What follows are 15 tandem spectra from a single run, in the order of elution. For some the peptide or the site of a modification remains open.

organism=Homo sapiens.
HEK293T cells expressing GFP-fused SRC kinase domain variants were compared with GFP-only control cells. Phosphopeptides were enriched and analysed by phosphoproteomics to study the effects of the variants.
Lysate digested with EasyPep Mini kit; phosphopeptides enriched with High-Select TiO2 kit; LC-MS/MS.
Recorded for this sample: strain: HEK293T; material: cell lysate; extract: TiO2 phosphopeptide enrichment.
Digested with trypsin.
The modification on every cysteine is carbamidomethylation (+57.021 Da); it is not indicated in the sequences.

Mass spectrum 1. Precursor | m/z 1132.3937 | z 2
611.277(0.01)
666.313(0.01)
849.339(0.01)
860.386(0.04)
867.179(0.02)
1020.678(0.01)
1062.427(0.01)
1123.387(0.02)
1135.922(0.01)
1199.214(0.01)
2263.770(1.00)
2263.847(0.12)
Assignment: AEGHSDDESDSEGS(+79.97)DSESTSR
How sure: doubtful, 15%
Competing matches: AEGHSDDESDS(+79.97)EGSDSESTSR, doubtful, 15%; AEGHSDDES(+79.97)DSEGSDSESTSR, doubtful, 10%; AEGHS(+79.97)DDESDSEGSDSESTSR, doubtful, 10%
Positional isomers that this scan does not fully resolve.
Fragment annotation (top candidate):
m/z 666.31: y6
m/z 1123.39: parent-H2O++
m/z 2263.77: parent

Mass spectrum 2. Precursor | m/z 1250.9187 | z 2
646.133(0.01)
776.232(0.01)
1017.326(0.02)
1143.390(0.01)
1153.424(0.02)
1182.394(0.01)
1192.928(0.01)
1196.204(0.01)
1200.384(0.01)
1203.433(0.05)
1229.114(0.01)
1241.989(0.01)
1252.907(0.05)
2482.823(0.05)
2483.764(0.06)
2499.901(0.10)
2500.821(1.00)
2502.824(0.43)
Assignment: GFEEEHKDS(+79.97)DDDS(+79.97)SDDEQEK
How sure: doubtful, 30%
Competing matches: GFEEEHKDS(+79.97)DDDSS(+79.97)DDEQEK, doubtful, 30%
Positional isomers that this scan does not fully resolve.
Fragment annotation (top candidate):
m/z 1017.33: y8
m/z 2500.82: parent

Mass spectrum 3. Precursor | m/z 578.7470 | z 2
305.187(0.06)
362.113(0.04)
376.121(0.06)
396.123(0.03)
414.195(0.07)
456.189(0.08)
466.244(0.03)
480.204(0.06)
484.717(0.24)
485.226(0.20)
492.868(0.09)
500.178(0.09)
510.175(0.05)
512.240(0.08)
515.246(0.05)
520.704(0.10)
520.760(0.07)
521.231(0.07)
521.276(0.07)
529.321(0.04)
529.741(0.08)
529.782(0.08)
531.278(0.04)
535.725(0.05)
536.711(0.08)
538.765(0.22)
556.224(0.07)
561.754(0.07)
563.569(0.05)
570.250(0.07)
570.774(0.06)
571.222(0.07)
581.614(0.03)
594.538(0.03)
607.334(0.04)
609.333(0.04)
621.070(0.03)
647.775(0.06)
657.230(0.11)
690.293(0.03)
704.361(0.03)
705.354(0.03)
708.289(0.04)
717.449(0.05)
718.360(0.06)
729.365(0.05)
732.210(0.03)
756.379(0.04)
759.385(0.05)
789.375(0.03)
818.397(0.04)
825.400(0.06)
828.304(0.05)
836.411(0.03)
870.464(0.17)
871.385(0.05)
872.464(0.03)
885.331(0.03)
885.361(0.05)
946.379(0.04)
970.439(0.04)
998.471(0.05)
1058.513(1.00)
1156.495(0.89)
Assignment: RDS(+79.97)FAGNGPR
How sure: fairly confident, 90%
Error: -2.4 ppm
Bond coverage: 5 of 9
Source protein: Tumor necrosis factor receptor superfamily member 11A (TNFRSF11A, Q9Y6Q6)
Order taken from the database: R1-D2, F4-A5, G6-N7, P9-R10
Fragment annotation:
m/z 718.36: y7
m/z 885.36: y8
m/z 657.23: b5
m/z 828.30: b7
m/z 885.33: b8
m/z 1156.50: parent

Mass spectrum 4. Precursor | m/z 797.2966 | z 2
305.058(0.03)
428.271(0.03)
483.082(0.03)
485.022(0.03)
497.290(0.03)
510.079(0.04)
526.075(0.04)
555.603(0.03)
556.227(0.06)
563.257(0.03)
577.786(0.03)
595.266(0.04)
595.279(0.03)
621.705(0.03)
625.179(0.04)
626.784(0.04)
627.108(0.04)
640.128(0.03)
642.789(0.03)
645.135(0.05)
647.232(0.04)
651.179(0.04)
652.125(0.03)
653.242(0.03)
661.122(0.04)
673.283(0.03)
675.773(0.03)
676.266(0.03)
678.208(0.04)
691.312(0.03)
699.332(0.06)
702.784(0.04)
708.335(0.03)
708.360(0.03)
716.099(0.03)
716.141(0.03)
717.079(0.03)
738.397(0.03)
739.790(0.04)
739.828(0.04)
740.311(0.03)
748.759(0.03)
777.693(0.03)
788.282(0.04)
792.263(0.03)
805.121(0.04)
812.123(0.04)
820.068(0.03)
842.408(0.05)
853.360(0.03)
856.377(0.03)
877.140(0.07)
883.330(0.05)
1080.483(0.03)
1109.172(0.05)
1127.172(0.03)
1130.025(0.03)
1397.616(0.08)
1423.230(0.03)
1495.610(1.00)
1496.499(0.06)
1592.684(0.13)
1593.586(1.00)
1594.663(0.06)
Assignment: DEELS(+79.97)SEES(+79.97)PRR
How sure: fairly confident, 85%
Competing matches: DEELSS(+79.97)EES(+79.97)PRR, doubtful, 5%
Positional isomers that this scan does not fully resolve.
Error: +1.9 ppm
Bond coverage: 4 of 11
Source protein: Chromatin-remodeling ATPase INO80 (INO80, Q9ULG1)
Order taken from the database: E2-S6, P10-R12
Fragment annotation (top candidate):
m/z 428.27: y3
m/z 595.27: y4
m/z 853.36: y6
m/z 739.79: y11++
m/z 497.29: y4-H3PO4
m/z 842.41: y7-H3PO4
m/z 556.23: b5-H3PO4
m/z 788.28: parent-H2O++
m/z 1593.59: parent

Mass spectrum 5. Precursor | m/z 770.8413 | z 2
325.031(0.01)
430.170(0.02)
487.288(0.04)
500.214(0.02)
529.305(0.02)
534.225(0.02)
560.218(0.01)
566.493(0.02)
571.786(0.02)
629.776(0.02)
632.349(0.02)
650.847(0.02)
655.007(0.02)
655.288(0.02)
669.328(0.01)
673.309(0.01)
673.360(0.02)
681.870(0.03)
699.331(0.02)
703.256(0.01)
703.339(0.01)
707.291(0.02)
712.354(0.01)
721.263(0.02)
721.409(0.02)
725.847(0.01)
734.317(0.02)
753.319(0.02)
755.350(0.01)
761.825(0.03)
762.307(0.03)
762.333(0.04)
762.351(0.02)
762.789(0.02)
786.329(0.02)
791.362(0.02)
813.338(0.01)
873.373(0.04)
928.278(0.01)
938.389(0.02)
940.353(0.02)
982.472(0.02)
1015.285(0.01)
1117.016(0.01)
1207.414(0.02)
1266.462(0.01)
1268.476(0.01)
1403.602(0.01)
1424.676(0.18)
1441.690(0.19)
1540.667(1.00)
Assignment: HEYELNST(+79.97)PDKK
How sure: fairly confident, 85%
Error: +4.8 ppm
Bond coverage: 7 of 11
Source protein: Protein TASOR (TASOR, Q9UK61)
Order taken from the database: E2-Y3, L5-N6, P9-D10
Fragment annotation:
m/z 487.29: y4
m/z 982.47: y8
m/z 1403.60: y11
m/z 430.17: b3
m/z 786.33: b6
m/z 873.37: b7
m/z 1266.46: b10
m/z 761.83: parent-H2O++
m/z 762.33: parent-NH3++
m/z 1540.67: parent

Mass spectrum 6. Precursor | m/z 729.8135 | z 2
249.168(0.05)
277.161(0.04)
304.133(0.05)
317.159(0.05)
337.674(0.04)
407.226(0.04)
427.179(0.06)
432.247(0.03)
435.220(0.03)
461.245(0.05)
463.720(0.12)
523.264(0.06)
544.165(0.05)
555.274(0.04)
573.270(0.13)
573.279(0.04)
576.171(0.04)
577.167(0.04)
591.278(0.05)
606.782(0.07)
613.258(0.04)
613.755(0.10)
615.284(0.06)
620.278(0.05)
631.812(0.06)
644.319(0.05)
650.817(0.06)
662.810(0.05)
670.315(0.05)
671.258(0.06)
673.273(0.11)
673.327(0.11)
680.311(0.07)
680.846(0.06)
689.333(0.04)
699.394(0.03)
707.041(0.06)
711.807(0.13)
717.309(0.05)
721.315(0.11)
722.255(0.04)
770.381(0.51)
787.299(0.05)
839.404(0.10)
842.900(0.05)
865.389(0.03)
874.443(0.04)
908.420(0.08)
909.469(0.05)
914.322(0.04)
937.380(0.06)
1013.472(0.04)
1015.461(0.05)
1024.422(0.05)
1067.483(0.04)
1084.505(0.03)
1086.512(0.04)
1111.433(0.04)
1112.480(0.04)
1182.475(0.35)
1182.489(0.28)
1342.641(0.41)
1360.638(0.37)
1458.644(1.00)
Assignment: IYASSS(+79.97)PPDTGQR
How sure: confident, 98%
Error: -4.3 ppm
Bond coverage: 8 of 12
Source protein: 5'-AMP-activated protein kinase subunit gamma-2 (PRKAG2, Q9UGJ0)
Order taken from the database: P8-D9, T10-R13
Fragment annotation:
m/z 461.25: y4
m/z 673.33: y6
m/z 770.38: y7
m/z 937.38: y8
m/z 1024.42: y9
m/z 1111.43: y10
m/z 1182.48: y11
m/z 673.27: y12++
m/z 435.22: b4
m/z 839.40: y8-H3PO4
m/z 463.72: y9-H3PO4++
m/z 1013.47: y10-H3PO4
m/z 1084.51: y11-H3PO4
m/z 591.28: b6-H3PO4
m/z 407.23: a4
m/z 721.32: parent-NH3++

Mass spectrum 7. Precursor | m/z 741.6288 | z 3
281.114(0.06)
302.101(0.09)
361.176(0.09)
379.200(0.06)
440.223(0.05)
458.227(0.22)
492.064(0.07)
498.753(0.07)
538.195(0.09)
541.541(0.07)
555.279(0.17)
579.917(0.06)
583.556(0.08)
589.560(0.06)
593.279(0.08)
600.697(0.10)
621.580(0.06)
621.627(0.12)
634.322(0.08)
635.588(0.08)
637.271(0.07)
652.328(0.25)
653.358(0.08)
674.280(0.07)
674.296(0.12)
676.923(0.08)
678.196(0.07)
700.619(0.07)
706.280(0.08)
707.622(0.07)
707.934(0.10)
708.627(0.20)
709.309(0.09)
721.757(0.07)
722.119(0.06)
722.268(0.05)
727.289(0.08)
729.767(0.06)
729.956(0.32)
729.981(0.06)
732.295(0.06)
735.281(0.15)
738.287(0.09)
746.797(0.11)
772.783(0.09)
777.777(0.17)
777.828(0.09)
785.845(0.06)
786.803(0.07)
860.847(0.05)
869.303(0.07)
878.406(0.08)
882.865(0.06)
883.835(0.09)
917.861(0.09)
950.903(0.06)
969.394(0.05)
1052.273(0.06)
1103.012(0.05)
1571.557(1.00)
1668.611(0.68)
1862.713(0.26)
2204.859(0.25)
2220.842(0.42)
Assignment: DHMNASAQGHS(+79.97)PEEPPPPSSA
How sure: fairly confident, 85%
Error: -4.0 ppm
Bond coverage: 6 of 20
Source protein: BLOC-1-related complex subunit 8 (BORCS8, Q96FH0)
Order taken from the database: D1-A7, Q8-E13, P18-A21
Fragment annotation:
m/z 361.18: y4
m/z 458.23: y5
m/z 555.28: y6
m/z 652.33: y7
m/z 727.29: b7
m/z 721.76: b13++
m/z 1571.56: b14
m/z 1668.61: b15
m/z 1862.71: b17
m/z 440.22: y5-H2O
m/z 634.32: y7-H2O
m/z 777.78: b14-NH3++
m/z 882.87: b17-H3PO4++
m/z 379.20: PPPS internal

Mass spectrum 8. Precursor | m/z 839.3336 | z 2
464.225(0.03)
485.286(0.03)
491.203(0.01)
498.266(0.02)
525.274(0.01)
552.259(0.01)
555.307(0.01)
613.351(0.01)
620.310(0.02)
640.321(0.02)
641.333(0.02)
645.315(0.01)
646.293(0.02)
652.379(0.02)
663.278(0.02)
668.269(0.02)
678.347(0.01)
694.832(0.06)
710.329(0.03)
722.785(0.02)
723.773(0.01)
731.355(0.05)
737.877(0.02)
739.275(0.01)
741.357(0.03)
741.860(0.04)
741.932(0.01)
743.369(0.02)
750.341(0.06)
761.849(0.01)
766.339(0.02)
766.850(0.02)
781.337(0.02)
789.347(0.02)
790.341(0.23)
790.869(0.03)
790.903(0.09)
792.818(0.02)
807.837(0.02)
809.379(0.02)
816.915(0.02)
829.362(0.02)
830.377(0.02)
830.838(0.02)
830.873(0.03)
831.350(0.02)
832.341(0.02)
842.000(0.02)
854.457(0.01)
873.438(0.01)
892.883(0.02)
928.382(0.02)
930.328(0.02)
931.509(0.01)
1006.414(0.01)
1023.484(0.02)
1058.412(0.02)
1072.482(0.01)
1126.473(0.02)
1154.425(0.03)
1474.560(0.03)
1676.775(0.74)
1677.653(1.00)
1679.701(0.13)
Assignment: SLECRS(+79.97)DPES(+79.97)PIK
How sure: fairly confident, 90%
Error: +0.5 ppm
Bond coverage: 4 of 12
Source protein: EH domain-binding protein 1 (EHBP1, Q8NDI1)
Order taken from the database: S1-L2, E3-R5, S6-D7, P8-E9, S10-K13
Fragment annotation:
m/z 750.34: y6
m/z 739.28: y11++
m/z 646.29: b5
m/z 1154.43: b9
m/z 555.31: y5-H3PO4
m/z 652.38: y6-H3PO4
m/z 790.34: parent-H3PO4++
m/z 1677.65: parent

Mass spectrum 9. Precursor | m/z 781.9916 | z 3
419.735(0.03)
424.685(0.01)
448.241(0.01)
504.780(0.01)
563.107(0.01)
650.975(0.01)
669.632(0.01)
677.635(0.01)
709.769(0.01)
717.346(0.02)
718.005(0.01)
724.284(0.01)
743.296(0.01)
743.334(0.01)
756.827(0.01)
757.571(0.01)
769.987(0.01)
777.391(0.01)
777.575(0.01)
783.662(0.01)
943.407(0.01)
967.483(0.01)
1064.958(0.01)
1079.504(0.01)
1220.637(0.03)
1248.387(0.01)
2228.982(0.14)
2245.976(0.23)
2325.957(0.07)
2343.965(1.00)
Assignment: T(+79.97)NSSDSERS(+79.97)PDLGHSTQIPR
How sure: doubtful, 15%
Competing matches: TNSS(+79.97)DSERS(+79.97)PDLGHSTQIPR, doubtful, 15%; TNS(+79.97)SDSERS(+79.97)PDLGHSTQIPR, doubtful, 10%; TNSSDS(+79.97)ERS(+79.97)PDLGHSTQIPR, doubtful, 5%
Positional isomers that this scan does not fully resolve.
Fragment annotation (top candidate):
m/z 419.74: y7++
m/z 448.24: y8++
m/z 504.78: y9++
m/z 1220.64: y11
m/z 2343.97: parent

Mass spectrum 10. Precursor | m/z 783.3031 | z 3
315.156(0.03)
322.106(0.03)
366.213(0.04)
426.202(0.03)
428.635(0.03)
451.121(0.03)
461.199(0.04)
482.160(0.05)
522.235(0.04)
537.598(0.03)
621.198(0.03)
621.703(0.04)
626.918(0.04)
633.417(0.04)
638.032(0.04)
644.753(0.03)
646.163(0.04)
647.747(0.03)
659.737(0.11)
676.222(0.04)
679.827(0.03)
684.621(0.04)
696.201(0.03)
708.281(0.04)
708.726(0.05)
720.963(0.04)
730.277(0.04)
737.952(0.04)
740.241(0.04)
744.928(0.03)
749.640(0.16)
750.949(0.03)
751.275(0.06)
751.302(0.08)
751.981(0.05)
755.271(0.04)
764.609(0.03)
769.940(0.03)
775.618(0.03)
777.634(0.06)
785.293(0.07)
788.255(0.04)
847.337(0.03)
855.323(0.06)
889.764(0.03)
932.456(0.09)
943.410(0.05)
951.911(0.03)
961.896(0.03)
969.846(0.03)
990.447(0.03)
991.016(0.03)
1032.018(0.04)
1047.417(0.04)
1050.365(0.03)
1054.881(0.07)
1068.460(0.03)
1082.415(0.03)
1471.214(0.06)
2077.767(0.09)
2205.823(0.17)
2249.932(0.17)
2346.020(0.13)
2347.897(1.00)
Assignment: AAGAGGS(+79.97)GSESDHT(+79.97)APSGVGSSWR
How sure: doubtful, 20%
Competing matches: AAGAGGSGSES(+79.97)DHT(+79.97)APSGVGSSWR, doubtful, 10%; AAGAGGSGS(+79.97)ESDHT(+79.97)APSGVGSSWR, doubtful, 10%; AAGAGGS(+79.97)GSES(+79.97)DHTAPSGVGSSWR, doubtful, 5%
Positional isomers that this scan does not fully resolve.
Fragment annotation (top candidate):
m/z 932.46: y9
m/z 2077.77: y20
m/z 2205.82: y22
m/z 708.73: b15++
m/z 961.90: y19-H3PO4++
m/z 659.74: b15-H3PO4++
m/z 777.63: parent-NH3+++
m/z 2347.90: parent

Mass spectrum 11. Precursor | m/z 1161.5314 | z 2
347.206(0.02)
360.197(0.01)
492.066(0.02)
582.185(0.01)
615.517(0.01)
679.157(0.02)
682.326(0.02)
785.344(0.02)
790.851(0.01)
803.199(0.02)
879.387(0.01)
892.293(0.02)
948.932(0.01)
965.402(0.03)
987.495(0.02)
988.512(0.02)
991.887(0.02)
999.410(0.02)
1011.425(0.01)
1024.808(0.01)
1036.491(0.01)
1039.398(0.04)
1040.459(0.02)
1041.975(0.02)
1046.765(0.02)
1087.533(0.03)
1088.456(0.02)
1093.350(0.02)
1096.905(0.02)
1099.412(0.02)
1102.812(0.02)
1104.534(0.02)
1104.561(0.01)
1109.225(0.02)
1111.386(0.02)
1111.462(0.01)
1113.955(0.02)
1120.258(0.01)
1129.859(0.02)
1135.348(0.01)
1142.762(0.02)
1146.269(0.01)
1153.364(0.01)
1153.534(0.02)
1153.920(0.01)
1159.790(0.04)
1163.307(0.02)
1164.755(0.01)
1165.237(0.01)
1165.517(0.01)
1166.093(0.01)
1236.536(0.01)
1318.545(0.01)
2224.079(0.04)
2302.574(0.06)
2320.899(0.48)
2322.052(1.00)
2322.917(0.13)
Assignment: LEPSTST(+79.97)DQPVTPEPTSQATR
How sure: doubtful, 20%
Competing matches: LEPSTS(+79.97)TDQPVTPEPTSQATR, doubtful, 15%; LEPS(+79.97)TSTDQPVTPEPTSQATR, doubtful, 10%; LEPST(+79.97)STDQPVTPEPTSQATR, doubtful, 10%
Positional isomers that this scan does not fully resolve.
Fragment annotation (top candidate):
m/z 347.21: y3
m/z 1087.53: y10
m/z 1040.46: y19++
m/z 1039.40: b9
m/z 1318.55: b12-H2O
m/z 2322.05: parent

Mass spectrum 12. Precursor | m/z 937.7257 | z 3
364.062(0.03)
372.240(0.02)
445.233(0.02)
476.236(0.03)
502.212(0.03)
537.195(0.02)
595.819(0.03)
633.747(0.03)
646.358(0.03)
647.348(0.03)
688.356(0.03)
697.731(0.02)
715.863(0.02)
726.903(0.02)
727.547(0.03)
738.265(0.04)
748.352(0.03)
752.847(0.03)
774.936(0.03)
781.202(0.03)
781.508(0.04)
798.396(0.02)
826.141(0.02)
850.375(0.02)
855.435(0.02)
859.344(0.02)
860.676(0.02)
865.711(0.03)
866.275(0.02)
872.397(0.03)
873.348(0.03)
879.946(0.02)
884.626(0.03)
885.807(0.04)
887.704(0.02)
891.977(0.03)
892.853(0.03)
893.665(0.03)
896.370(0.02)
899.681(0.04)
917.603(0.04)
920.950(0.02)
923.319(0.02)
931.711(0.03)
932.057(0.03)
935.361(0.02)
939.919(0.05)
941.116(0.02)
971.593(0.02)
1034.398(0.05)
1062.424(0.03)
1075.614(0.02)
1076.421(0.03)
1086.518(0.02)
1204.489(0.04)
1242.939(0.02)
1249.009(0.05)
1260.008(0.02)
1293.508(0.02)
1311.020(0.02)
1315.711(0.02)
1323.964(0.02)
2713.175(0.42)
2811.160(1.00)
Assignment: SDISERPSVDDIES(+79.97)ETGS(+79.97)TGALETR
How sure: doubtful, 15%
Competing matches: SDISERPSVDDIES(+79.97)ETGST(+79.97)GALETR, doubtful, 10%; SDISERPSVDDIES(+79.97)ET(+79.97)GSTGALETR, doubtful, 5%; SDISERPSVDDIESET(+79.97)GS(+79.97)TGALETR, doubtful, 5%
Positional isomers that this scan does not fully resolve.
Fragment annotation (top candidate):
m/z 646.36: y6
m/z 1062.42: y19++
m/z 872.40: b8
m/z 1086.52: b10
m/z 896.37: y8-H2O
m/z 1260.01: b23-NH3++
m/z 931.71: parent-H2O+++
m/z 932.06: parent-NH3+++
m/z 2811.16: parent

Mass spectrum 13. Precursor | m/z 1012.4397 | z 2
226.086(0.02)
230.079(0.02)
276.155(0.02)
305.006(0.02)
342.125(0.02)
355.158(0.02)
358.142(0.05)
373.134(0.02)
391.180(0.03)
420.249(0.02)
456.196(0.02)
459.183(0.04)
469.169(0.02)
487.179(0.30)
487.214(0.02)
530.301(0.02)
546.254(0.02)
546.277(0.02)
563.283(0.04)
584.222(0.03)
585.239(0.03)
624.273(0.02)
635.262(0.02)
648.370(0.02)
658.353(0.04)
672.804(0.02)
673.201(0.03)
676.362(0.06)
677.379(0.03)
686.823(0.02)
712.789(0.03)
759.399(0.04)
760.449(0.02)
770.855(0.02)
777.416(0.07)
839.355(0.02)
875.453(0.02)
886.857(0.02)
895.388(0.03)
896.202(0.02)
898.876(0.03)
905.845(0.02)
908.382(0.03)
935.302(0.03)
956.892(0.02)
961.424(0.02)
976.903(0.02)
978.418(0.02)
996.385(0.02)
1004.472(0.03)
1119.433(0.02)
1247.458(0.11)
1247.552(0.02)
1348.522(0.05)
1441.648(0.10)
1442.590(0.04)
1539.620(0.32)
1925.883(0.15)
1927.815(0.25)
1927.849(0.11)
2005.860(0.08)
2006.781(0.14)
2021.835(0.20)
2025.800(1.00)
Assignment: AYLQSITPQGYS(+79.97)DSEER
How sure: tentative, 45%
Competing matches: AYLQSITPQGY(+79.97)SDSEER, tentative, 45%
Positional isomers that this scan does not fully resolve.
Source protein: Zinc finger E-box-binding homeobox 2 (ZEB2, O60315)
Fragment annotation (top candidate):
m/z 635.26: y5
m/z 1247.46: y10
m/z 1348.52: y11
m/z 895.39: y15++
m/z 976.90: y16++
m/z 563.28: b5
m/z 676.36: b6
m/z 777.42: b7
m/z 546.25: b5-NH3
m/z 658.35: b6-H2O
m/z 759.40: b7-H2O
m/z 648.37: a6

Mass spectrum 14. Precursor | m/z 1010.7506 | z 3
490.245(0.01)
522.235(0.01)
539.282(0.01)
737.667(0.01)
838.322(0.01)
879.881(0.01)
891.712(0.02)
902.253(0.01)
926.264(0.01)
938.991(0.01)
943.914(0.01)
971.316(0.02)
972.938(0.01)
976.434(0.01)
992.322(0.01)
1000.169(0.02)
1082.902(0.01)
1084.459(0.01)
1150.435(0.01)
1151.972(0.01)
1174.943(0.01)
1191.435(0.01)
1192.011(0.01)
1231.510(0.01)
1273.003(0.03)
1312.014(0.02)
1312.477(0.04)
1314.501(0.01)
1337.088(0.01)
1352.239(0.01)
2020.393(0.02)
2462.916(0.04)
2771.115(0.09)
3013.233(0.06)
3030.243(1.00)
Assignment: SATPEPVTDNRDVEDMELS(+79.97)DVEDDGSK
How sure: doubtful, 25%
Competing matches: SATPEPVTDNRDVEDMELSDVEDDGS(+79.97)K, doubtful, 25%; SATPEPVT(+79.97)DNRDVEDMELSDVEDDGSK, doubtful, 10%
Positional isomers that this scan does not fully resolve.
Fragment annotation (top candidate):
m/z 1174.94: y20++
m/z 1273.00: y22++
m/z 2771.12: y24
m/z 943.91: b17++
m/z 1337.09: y24-H3PO4++
m/z 3030.24: parent

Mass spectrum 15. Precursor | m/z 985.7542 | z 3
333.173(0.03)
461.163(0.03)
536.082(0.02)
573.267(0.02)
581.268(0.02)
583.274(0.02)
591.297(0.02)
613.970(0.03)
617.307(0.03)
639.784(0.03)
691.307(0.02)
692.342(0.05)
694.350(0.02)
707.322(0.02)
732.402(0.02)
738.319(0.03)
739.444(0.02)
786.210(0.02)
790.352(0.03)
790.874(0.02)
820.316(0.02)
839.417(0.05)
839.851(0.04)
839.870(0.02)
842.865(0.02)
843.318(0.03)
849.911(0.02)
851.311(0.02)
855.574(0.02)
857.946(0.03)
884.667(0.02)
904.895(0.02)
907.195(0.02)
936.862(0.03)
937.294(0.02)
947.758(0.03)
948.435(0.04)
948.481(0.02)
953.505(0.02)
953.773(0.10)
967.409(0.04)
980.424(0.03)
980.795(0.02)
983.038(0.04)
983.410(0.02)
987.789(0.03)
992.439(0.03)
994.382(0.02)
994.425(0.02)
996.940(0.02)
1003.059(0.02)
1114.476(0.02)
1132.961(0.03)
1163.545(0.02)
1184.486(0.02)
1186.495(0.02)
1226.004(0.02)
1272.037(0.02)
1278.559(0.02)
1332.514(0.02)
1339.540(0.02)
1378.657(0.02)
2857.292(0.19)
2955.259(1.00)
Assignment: EQHLSENEPVDT(+79.97)NSDNNLFTDTDLK
How sure: tentative, 55%
Competing matches: EQHLSENEPVDTNS(+79.97)DNNLFTDTDLK, doubtful, 35%
Positional isomers that this scan does not fully resolve.
Source protein: Nibrin (NBN, O60934)
Fragment annotation (top candidate):
m/z 591.30: y5
m/z 692.34: y6
m/z 839.42: y7
m/z 967.41: b8
m/z 1163.55: b10
m/z 1278.56: b11
m/z 639.78: b11++
m/z 1272.04: y22-H2O++
m/z 573.27: b10-H2O++
m/z 738.32: b13-H3PO4++
m/z 936.86: b16-NH3++
m/z 1339.54: b23-H2O++
m/z 2955.26: parent